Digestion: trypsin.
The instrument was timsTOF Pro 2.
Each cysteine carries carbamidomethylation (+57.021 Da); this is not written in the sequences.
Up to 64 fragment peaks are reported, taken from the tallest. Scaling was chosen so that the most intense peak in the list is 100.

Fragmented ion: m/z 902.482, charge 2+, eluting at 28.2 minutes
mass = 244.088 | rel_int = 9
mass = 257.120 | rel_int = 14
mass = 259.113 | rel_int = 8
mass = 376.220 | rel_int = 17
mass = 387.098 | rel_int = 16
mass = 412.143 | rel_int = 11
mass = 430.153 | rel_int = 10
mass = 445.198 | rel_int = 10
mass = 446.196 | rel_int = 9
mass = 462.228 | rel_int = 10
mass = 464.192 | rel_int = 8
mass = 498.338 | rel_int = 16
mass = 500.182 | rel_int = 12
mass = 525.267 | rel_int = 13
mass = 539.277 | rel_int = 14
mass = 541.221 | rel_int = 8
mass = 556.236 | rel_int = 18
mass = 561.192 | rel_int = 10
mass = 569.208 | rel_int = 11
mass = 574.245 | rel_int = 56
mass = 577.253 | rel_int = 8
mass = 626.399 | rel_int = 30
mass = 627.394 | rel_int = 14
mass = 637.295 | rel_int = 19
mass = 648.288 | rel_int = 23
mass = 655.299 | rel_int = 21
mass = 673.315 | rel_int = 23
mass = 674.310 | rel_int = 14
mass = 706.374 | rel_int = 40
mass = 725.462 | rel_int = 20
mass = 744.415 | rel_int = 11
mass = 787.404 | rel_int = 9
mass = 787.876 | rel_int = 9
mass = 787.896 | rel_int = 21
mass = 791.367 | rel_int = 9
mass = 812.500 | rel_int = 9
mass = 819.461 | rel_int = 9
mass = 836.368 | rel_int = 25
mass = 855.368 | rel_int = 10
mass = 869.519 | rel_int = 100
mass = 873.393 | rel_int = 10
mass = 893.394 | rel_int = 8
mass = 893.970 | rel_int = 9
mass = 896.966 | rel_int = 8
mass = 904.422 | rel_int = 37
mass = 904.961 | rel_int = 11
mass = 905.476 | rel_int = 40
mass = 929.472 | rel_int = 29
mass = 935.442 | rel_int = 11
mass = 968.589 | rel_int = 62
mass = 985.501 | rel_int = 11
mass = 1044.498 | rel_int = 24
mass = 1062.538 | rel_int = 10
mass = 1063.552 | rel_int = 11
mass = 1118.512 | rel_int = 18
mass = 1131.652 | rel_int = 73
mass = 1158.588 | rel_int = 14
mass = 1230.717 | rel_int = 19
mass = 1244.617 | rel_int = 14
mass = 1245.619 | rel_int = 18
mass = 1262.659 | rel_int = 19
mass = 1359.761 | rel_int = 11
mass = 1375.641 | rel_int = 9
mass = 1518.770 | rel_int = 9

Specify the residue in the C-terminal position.
The residue is arginine (R).

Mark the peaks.
b4 at 445.198 | y4 at 498.338 | b5-H2O at 556.236 | b5 at 574.245 | y5 at 626.399 | b6-H2O at 655.299 | b6 at 673.315 | y6 at 725.462 | y13²⁺ at 744.415 | y7 at 812.500 | b7 at 836.368 | y8 at 869.519 | precursor-NH3²⁺ at 893.970 | b8 at 935.442 | y9 at 968.589 | y10 at 1131.652 | y11 at 1230.717 | y12 at 1359.761

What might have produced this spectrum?
STQQEVYVGSVQPILR
How sure: high
Probably co-isolated: GDADAMSLDGGYIYTAGK [z=2] - y4 at 376.220 | b5 at 430.153 | y9 at 929.472 | y10 at 1044.498 | y12 at 1244.617